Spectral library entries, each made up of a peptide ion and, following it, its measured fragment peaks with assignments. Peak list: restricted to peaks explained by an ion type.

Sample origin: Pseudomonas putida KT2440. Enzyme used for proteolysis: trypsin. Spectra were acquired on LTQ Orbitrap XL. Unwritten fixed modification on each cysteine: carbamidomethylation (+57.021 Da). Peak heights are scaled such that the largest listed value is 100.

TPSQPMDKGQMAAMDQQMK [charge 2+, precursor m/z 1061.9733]
  396.19/13 b4-18
  414.20/62 b4
  534.27/32 y4
  757.32/19 b7
  851.38/6 y7
  855.38/62 y15^2+
  910.89/17 y16-17^2+
  922.42/20 y8
  923.41/6 b17^2+
  962.92/25 y17^2+
  1052.96/37 precursor-18^2+
  1053.46/78 y9
  1238.52/47 y11
  1366.63/16 y12
  1709.75/100 y15
Estimated probability: 0.99